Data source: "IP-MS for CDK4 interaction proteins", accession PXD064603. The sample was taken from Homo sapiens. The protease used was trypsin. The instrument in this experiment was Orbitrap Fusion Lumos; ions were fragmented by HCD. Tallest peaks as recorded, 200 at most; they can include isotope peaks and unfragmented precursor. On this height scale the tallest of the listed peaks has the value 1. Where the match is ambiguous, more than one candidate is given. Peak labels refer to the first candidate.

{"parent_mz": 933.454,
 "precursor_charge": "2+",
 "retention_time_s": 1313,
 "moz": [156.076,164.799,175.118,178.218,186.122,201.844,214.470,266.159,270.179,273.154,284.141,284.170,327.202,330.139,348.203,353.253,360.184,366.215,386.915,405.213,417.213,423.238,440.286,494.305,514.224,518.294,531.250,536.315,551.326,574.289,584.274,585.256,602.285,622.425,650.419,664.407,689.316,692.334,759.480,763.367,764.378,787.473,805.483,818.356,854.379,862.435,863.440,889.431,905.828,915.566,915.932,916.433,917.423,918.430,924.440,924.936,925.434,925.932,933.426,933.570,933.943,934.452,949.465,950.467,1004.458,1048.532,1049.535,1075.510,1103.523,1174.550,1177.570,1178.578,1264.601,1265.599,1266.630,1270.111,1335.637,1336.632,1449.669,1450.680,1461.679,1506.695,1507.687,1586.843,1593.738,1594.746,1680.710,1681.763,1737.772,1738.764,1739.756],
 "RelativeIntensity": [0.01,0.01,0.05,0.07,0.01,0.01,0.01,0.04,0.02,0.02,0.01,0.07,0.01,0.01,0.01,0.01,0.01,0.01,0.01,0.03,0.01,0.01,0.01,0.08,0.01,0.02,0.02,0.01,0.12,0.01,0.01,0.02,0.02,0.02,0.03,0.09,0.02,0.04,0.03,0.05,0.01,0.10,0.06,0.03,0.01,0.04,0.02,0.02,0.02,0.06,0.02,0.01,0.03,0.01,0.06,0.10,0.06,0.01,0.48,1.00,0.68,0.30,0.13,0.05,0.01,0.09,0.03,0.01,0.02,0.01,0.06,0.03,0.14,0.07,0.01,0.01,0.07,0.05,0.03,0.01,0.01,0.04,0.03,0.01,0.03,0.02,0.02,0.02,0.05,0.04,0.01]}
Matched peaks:
- y1, 175.118
- b2, 186.122
- b3, 273.154
- int. SGNA, 330.139
- b4, 360.184
- b5, 417.213
- b6-NH3, 514.224
- y4, 518.294
- b6, 531.250
- a7, 574.289
- b7-H2O, 584.274
- b7-NH3, 585.256
- b7, 602.285
- b8, 689.316
- y5, 692.334
- y6, 763.367
- b9, 818.356
- y7, 862.435
- y7 M+1, 863.440
- a10, 889.431
- b10, 917.423
- b10 M+1, 918.430
- p-H2O^2, 924.440
- p-NH3^2, 924.936
- p-NH3^2 M+1, 925.434
- p-NH3^2 M+2, 925.932
- y8, 949.465
- y8 M+1, 950.467
- b11, 1004.458
- y9, 1048.532
- y9 M+1, 1049.535
- b12, 1103.523
- b13, 1174.550
- y10, 1177.570
- y10 M+1, 1178.578
- y11, 1264.601
- y11 M+1, 1265.599
- y12, 1335.637
- y12 M+1, 1336.632
- y13, 1449.669
- y13 M+1, 1450.680
- b15, 1461.679
- y14, 1506.695
- y14 M+1, 1507.687
- y15, 1593.738
- y15 M+1, 1594.746
- y17, 1737.772
- y17 M+1, 1738.764
- y17 M+2, 1739.756
Possible peptides: {"KGSSGNASEVSVAC(pam)LTER": "90%"}
Formula: C74H128N24O30S; Theoretical neutral mass: 1864.8949 Da; Share of listed intensity explained: 33%; Bonds covered: 16 of 17; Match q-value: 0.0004; Protein match: Cytospin-A (SPECC1L, Q69YQ0); Location: 382-399; Protein's organism: Homo sapiens; Order not shown by the fragments: T16-E17